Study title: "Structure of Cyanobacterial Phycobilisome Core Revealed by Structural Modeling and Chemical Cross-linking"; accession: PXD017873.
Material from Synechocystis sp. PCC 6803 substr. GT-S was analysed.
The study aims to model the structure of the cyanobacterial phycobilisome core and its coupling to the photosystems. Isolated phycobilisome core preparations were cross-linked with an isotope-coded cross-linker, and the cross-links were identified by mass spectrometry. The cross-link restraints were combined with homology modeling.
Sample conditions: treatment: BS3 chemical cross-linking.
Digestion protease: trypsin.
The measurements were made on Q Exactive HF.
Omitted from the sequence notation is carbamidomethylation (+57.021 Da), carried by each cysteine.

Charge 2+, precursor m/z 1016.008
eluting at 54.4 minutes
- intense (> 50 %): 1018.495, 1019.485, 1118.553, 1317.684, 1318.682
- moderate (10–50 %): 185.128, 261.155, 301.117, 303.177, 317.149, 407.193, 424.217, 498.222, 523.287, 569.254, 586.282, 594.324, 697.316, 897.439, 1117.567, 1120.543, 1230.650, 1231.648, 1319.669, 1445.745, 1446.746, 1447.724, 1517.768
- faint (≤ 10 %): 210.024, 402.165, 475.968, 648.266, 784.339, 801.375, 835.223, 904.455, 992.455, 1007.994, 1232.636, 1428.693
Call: ALTDNAQSLVNGAAQ[Ammonia-loss]AVYNK
Estimated probability: 50%
Runners-up: ALTDNAQSLVN[Ammonia-loss]GAAQAVYNK - 20%
Identified fragments (best match): {"b(2)": 185.13, "y(2)": 261.16, "y(3)-NH3": 407.19, "y(3)": 424.22, "b(5)-NH3": 498.22, "y(4)": 523.29, "b(6)-NH3": 569.25, "b(6)": 586.28, "y(5)": 594.32, "b(7)-NH3": 697.32, "b(8)-NH3": 784.34, "b(8)": 801.38, "b(9)-NH3": 897.44, "y(9)": 904.46, "y(10)": 1018.50, "y(11)": 1117.57, "y(12)": 1230.65, "y(13)": 1317.68, "y(13) M+1": 1318.68, "y(14)-NH3": 1428.69, "y(14)": 1445.75, "y(14) M+1": 1446.75}